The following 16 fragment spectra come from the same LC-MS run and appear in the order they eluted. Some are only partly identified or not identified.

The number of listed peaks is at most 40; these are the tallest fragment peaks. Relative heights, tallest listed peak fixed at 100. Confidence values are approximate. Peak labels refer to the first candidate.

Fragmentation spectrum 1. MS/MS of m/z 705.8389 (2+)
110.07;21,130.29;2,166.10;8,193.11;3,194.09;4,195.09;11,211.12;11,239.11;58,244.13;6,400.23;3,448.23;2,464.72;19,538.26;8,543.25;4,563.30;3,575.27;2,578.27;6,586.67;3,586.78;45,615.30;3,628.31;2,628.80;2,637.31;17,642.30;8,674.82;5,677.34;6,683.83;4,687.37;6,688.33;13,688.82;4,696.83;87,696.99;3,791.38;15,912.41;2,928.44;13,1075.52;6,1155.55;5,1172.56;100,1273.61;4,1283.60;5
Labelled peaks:
244.13: y2 +PQ
400.23: y3 +R
563.30: y4 +Y
677.34: y5 +N
791.38: y6 +N
928.44: y7 +H
464.72: y7++
1075.52: y8 +F
538.26: y8++
1172.56: y9 +P
586.78: y9++
1273.61: y10 +T
637.31: y10++
239.11: b2 +HT
1155.55: y9-NH3
578.27: y9-NH3++
628.31: y10-H2O++
628.80: y10-NH3++
575.27: b9-H2O++
211.12: a2
696.83: precursor-H2O++
110.07: immonium H
Ranked matches:
* HTPFHNNYRPQ | very high, 99%
Molecular formula: C63H87N21O17
Mass error: +3.1 ppm

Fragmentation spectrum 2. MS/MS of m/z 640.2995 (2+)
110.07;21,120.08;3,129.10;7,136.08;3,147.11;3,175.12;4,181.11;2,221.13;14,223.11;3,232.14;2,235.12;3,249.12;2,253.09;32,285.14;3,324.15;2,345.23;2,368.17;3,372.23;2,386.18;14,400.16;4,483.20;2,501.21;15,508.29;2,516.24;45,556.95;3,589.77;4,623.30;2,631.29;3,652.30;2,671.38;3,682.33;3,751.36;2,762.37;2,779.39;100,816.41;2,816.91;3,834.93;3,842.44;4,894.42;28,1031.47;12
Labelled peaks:
175.12: y1 +R
232.14: y2 +G
345.23: y3 +L
508.29: y4 +Y
682.33: y5 +C[+71.0371]
779.39: y6 +P
894.42: y7 +D
1031.47: y8 +H
516.24: y8++
589.77: y9++ +F
249.12: b2 +TF
386.18: b3 +H
501.21: b4 +D
368.17: b3-H2O
483.20: b4-H2O
221.13: a2
631.29: precursor-H2O++
253.09: int HD
285.14: int FH
400.16: int FHD
110.07: immonium H
120.08: immonium F
136.08: immonium Y
Ranked matches:
* TFHDPC[+71.0371]YLGR | high, 90%

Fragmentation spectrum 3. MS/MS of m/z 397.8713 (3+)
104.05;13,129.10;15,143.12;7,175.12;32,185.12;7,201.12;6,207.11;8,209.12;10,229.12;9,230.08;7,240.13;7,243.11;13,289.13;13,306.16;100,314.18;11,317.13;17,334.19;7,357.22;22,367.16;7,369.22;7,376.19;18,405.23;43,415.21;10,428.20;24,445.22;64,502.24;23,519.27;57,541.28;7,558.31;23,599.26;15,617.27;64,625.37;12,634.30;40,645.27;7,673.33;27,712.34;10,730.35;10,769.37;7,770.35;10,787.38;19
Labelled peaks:
175.12: y1 +R
306.16: y2 +M
405.23: y3 +V
519.27: y4 +N
634.30: y5 +D
314.18: b3 +KQG
445.22: b4 +M
558.31: b5 +L
673.33: b6 +D
787.38: b7 +N
289.13: y2-NH3
502.24: y4-NH3
617.27: y5-NH3
730.35: y6-NH3
240.13: b2-NH3
428.20: b4-NH3
541.28: b5-NH3
769.37: b7-H2O
770.35: b7-NH3
201.12: int LD-CO
229.12: int LD
230.08: int DN
317.13: int QGM
104.05: immonium M
Ranked matches:
* KQGMLDNVMR | very high, 99%
Molecular formula: C48H86N16O15S2
Mass error: +1.7 ppm

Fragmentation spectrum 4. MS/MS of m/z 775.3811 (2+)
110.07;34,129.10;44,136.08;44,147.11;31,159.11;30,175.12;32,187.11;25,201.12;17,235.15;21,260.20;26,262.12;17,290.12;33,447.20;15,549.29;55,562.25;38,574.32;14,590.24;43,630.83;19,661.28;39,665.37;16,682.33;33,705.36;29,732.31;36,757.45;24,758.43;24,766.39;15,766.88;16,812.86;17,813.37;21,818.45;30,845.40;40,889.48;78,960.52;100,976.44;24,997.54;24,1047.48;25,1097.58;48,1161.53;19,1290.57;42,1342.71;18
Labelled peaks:
147.11: y1 +K
260.20: y2 +I
574.32: y5 +ANE
705.36: y6 +M
818.45: y7 +I
889.48: y8 +A
960.52: y9 +A
1097.58: y10 +H
549.29: y10++
630.83: y11++ +Y
682.33: y12++ +C
187.11: b2 +SV
290.12: b3 +C
590.24: b5 +YH
661.28: b6 +A
732.31: b7 +A
845.40: b8 +I
976.44: b9 +M
1047.48: b10 +A
1161.53: b11 +N
1290.57: b12 +E
129.10: y1-H2O
159.11: a2
262.12: a3
562.25: a5
110.07: immonium H
136.08: immonium Y
Ranked matches:
* SVCYHAAIMANEIK | high, 90%

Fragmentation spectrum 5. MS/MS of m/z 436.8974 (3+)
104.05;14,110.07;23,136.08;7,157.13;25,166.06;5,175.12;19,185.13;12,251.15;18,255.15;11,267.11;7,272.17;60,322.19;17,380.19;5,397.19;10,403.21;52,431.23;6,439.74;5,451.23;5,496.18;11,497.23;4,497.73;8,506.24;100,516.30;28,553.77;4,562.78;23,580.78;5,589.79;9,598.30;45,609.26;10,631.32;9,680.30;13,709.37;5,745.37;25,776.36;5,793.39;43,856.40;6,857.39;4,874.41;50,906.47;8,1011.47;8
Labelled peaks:
175.12: y1 +R
272.17: y2 +P
403.21: y3 +M
516.30: y4 +L
631.32: y5 +D
745.37: y6 +N
874.41: y7 +E
1011.47: y8 +H
506.24: y8++
562.78: y9++ +L
598.30: y10++ +A
185.13: b2 +LA
793.39: b7
397.19: b7++
906.47: b8 +L
255.15: y2-NH3
856.40: y7-H2O
497.23: y8-H2O++
497.73: y8-NH3++
553.77: y9-H2O++
589.79: y10-NH3++
776.36: b7-NH3
157.13: a2
251.15: int LH
267.11: int HE
322.19: int ALH
380.19: int LHE
451.23: int ALHE
496.18: int HEND
104.05: immonium M
110.07: immonium H
Ranked matches:
* LALHENDLMPR | very high, 99%
Molecular formula: C56H93N17O17S
Mass error: +3.6 ppm

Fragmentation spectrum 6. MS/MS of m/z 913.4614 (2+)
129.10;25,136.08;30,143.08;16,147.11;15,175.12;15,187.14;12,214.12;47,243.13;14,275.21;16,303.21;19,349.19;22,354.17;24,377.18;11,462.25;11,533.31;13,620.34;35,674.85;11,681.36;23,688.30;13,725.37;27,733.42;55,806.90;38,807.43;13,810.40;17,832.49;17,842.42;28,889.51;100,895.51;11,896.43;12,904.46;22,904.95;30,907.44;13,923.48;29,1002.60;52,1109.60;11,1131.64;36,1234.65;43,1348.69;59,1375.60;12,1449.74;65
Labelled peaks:
175.12: y1 +R
303.21: y2 +K
533.31: y4 +TE
620.34: y5 +S
733.42: y6 +L
832.49: y7 +V
889.51: y8 +G
1002.60: y9 +L
1131.64: y10 +E
1234.65: y11 +C
1348.69: y12 +N
674.85: y12++
1449.74: y13 +T
725.37: y13++
806.90: y14++ +Y
842.42: y15++ +A
143.08: b2 +AA
214.12: b3 +A
377.18: b4 +Y
349.19: a4
904.46: precursor-H2O++
904.95: precursor-NH3++
243.13: int EL
136.08: immonium Y
Ranked matches:
* AAAYTNCELGVLSTEKR | high, 90%

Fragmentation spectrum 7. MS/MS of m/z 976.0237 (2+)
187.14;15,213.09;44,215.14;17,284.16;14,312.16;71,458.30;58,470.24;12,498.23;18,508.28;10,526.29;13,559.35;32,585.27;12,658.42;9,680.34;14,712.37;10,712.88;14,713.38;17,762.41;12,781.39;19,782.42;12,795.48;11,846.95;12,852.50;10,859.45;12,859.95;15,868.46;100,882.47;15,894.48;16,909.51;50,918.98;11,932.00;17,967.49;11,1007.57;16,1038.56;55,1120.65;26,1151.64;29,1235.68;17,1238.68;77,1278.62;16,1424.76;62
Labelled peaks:
458.30: y4
559.35: y5 +T
658.42: y6 +V
795.48: y7 +H
852.50: y8 +G
909.51: y9 +G
1038.56: y10 +E
1151.64: y11 +I
1238.68: y12 +S
1424.76: y13 +W
712.88: y13++
762.41: y14++ +V
868.46: y16++ +PD
918.98: y17++ +T
215.14: b2 +LT
526.29: b5 +PDV
712.37: b6 +W
859.45: y16-H2O++
508.28: b5-H2O
781.39: b7-H2O
187.14: a2
213.09: int PD
312.16: int PDV
585.27: int PDVWS
713.38: y13++ 13C
859.95: y16-H2O++ 13C
Ranked matches:
* LTPDVWSIEGGHVTPTLK selected as M+1 | very high, 99%
Molecular formula: C89H140N22O27

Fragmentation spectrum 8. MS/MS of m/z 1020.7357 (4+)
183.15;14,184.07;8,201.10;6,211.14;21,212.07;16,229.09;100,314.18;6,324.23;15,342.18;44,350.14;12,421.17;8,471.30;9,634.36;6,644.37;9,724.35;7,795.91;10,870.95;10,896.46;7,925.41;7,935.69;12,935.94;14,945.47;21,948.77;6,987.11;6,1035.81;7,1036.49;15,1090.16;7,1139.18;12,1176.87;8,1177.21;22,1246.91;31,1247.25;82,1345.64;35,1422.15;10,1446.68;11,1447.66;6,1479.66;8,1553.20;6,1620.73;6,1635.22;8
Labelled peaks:
644.37: y5
795.91: y13++
945.47: y16++ +PSD
1422.15: y24++
1479.66: y25++ +N[Deamidated]
1553.20: y26++ +F
1035.81: y26+++
1090.16: y27+++ +Y
1139.18: y28+++ +F
1176.87: y29+++ +I
1246.91: y31+++ +PI
229.09: b2 +NN
342.18: b3 +I
212.07: b2-NH3
201.10: a2
314.18: a3
183.15: int IP-CO
211.14: int IP
324.23: int IPI
421.17: int FN[Deamidated]GT
471.30: int PIIF
634.36: int PIIFY
1177.21: y29+++ 13C
1247.25: y31+++ 13C
Ranked matches:
* NNIPIIFYFN[Deamidated]GTHDDYHQPSDTPDKINYDLLENR | high, 85%
Molecular formula: C183H263N47O60
Mass error: +4.0 ppm

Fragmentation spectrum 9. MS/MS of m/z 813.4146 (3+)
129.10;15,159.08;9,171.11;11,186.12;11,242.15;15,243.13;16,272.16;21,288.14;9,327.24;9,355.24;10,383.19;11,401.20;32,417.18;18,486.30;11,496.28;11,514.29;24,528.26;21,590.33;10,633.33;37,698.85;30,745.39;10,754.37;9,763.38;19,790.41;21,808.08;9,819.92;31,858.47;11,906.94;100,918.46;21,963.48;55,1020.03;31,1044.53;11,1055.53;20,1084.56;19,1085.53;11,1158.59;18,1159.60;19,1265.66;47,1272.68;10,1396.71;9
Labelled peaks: nothing assigned
Ranked matches: unassigned

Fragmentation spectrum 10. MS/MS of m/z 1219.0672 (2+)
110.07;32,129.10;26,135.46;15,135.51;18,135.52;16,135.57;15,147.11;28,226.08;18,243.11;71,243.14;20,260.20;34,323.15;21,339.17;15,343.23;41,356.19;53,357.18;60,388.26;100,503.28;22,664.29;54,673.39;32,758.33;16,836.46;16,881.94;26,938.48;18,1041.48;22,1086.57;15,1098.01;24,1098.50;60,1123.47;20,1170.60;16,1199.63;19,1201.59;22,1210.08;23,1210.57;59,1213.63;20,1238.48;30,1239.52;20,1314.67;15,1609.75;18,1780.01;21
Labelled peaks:
147.11: y1 +K
260.20: y2 +I
388.26: y4 +GA
503.28: y5 +D
673.39: y7 +GL
836.46: y8 +Y
1086.57: y10 +SY
1199.63: y11 +L
1314.67: y12 +D
1609.75: y15 +SAD[Cation:Na]
1098.01: y20++
243.14: b2 +IE
357.18: b3 +N
1123.47: b10
1238.48: b11 +D
129.10: y1-H2O
339.17: b3-H2O
1210.08: precursor-H2O++
1210.57: precursor-NH3++
Ranked matches:
* IENLGDWSADDLSYYGLDGAIK plus a sodium ion in place of a proton (+21.982 Da), site not determined | high, 90%

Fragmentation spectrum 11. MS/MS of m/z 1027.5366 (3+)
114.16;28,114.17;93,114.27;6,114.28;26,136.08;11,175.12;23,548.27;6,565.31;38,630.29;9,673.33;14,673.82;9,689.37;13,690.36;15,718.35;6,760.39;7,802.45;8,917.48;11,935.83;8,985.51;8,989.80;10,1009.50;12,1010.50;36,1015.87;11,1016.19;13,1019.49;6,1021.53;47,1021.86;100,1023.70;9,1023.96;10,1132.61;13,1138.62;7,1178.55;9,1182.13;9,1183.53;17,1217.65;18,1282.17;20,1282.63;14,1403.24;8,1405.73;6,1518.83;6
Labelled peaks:
175.12: y1 +R
689.37: y6
802.45: y7 +L
917.48: y8 +D
1132.61: y10 +SK
1405.73: y12 +C[+71.0371]V
1518.83: y13 +L
1138.62: y20++
1182.13: y21++ +S
1217.65: y22++ +A
1282.17: y23++ +E
1403.24: y25++ +NK
935.83: y25+++
718.35: b6
630.29: b5-NH3
673.82: b12-H2O++
1009.50: b18-H2O++
690.36: a6
1021.53: precursor-H2O+++
1021.86: precursor-NH3+++
Ranked matches:
* QFNKEASTLEN[+0.9840]TVVLC[+71.0371]VSKDLPFAQAR | moderate, 75%

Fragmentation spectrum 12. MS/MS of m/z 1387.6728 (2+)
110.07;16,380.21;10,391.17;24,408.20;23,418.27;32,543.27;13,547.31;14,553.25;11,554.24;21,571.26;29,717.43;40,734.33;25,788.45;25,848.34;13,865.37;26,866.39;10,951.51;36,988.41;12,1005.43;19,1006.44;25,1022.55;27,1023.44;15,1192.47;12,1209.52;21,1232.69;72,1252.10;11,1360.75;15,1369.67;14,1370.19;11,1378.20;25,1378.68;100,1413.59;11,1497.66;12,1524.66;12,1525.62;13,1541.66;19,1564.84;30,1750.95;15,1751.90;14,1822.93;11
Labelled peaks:
418.27: y4
547.31: y5 +E
788.45: y8 +AGL
951.51: y9 +Y
1022.55: y10 +A
1232.69: y12 +PL
1360.75: y13 +Q
1564.84: y15 +GF
1252.10: y22++
408.20: b4
571.26: b5 +Y
734.33: b6 +Y
865.37: b7 +M
1023.44: b9 +SA
1209.52: b10 +W
1541.66: b13 +GFQ
391.17: b4-NH3
553.25: b5-H2O
554.24: b5-NH3
848.34: b7-NH3
1005.43: b9-H2O
1524.66: b13-NH3
380.21: a4
1378.68: precursor-NH3++
110.07: immonium H
1006.44: b9-H2O 13C
Ranked matches:
* QAAHYYMSAWGFQPLAYAGLETGLK selected as M+1 | high, 85%
Molecular formula: C130H185N31O35S

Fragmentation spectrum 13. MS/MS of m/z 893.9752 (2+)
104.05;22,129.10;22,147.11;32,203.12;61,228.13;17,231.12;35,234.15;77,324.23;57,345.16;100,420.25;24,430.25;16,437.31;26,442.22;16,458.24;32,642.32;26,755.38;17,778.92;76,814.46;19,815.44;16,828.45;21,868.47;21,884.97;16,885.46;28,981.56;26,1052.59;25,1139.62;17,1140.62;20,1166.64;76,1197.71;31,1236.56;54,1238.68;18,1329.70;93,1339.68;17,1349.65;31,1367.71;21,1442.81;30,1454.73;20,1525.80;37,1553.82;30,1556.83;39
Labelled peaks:
147.11: y1 +K
234.15: y2 +S
420.25: y4 +SV
642.32: y6 +AE[Cation:Na]
755.38: y7 +L
868.47: y8 +L
981.56: y9 +L
1052.59: y10 +A
1166.64: y11 +N
1329.70: y12 +Y
1442.81: y13 +L
1556.83: y14 +N
778.92: y14++
828.45: y15++ +V
231.12: b2 +MV
345.16: b3 +N
458.24: b4 +L
1367.71: b12
1454.73: b13 +S
1553.82: b14 +V
129.10: y1-H2O
203.12: a2
430.25: a4
1525.80: a14
884.97: precursor-H2O++
885.46: precursor-NH3++
228.13: int NL
104.05: immonium M
Ranked matches:
* MVNLYNALLLAESVSK and a sodium ion in place of a proton (+21.982 Da), position not fixed by the fragments | high, 90%

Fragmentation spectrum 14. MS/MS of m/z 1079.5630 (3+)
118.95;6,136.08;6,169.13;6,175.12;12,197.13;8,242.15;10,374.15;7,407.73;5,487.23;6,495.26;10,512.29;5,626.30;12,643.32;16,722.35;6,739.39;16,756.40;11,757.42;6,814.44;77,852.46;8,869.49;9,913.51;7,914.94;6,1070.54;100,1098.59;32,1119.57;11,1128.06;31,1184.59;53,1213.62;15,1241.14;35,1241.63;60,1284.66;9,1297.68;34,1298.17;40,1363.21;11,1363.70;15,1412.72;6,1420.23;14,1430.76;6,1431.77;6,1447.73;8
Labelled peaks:
175.12: y1 +R
814.44: y7
407.73: y7++
913.51: y8 +V
1098.59: y10 +GQ
1213.62: y11 +D
1284.66: y12 +A
1447.73: y13 +Y
1128.06: y20++
1184.59: y21++ +I
1241.14: y22++ +I
1297.68: y23++ +L
1363.21: y24++ +M
1420.23: y25++ +N
512.29: b5
643.32: b6 +M
756.40: b7 +L
869.49: b8 +I
1430.76: b13
495.26: b5-NH3
626.30: b6-NH3
739.39: b7-NH3
852.46: b8-NH3
169.13: int PV-CO
197.13: int PV
242.15: int IQ
374.15: int QNM
487.23: int IQNM
136.08: immonium Y
1241.63: y22++ 13C
1431.77: b13 13C
Ranked matches:
* GVIQNMLIIDPLTPVYYADGQVPQSVIDR and a sodium ion in place of a proton (+21.982 Da), position not fixed by the fragments | high, 90%

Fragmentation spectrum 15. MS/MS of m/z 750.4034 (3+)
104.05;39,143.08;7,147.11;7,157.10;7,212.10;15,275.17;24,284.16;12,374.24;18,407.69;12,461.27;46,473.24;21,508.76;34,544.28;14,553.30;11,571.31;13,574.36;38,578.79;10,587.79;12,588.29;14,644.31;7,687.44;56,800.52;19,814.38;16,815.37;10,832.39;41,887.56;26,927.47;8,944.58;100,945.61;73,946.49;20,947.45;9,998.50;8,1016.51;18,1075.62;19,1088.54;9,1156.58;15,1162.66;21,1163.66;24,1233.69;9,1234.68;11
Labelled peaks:
147.11: y1 +K
275.17: y3 +GA
374.24: y4 +V
461.27: y5 +S
574.36: y6 +L
687.44: y7 +L
800.52: y8 +I
887.56: y9 +S
944.58: y10 +G
1075.62: y11 +M
1162.66: y12 +S
1233.69: y13 +A
284.16: b3 +SPV
571.31: b6 +STV
832.39: b9 +CTG
1016.51: b11 +LA
553.30: b6-H2O
814.38: b9-H2O
998.50: b11-H2O
1156.58: b13-H2O
157.10: a2
143.08: int AA
104.05: immonium M
1163.66: y12 13C
Ranked matches:
* SPVSTVCTGLAASMGSILLSVGAK | high, 90%

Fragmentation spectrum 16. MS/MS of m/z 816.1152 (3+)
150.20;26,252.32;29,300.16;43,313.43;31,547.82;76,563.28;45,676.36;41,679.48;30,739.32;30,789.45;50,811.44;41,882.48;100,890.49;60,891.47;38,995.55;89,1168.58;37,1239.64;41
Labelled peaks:
563.28: y5
676.36: y6 +I
789.45: y7 +L
890.49: y8 +T
1168.58: y10 +DY
1239.64: y11 +A
811.44: b8
882.48: b9 +A
995.55: b10 +L
300.16: int VEA
Ranked matches:
* VPIVEAMAALVLADYTLINNSTK | high, 90%
Molecular formula: C110H184N26O34S
Mass error: +2.0 ppm

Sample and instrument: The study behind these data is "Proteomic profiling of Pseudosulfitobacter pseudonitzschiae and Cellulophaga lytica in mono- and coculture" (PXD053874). Species listed for the study: Cellulophaga lytica and Pseudosulfitobacter pseudonitzschiae. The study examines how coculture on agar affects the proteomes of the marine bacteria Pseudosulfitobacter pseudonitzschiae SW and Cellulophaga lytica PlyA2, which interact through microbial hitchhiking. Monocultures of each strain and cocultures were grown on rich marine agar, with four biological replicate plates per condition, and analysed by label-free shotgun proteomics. Cells harvested from RMAR agar plates, lysed in SDS/DTT buffer by sonication, digested using protein aggregation capture on microparticles; nano-LC (nLC1000) Orbitrap Exploris 480 data-dependent MS/MS, label-free quantification with MaxQuant. Sample conditions: material: cells from agar colonies; medium: RMAR agar (1.2% agar). Cleavage enzyme: trypsin. Fragmentation: HCD; instrument: Orbitrap Exploris 480.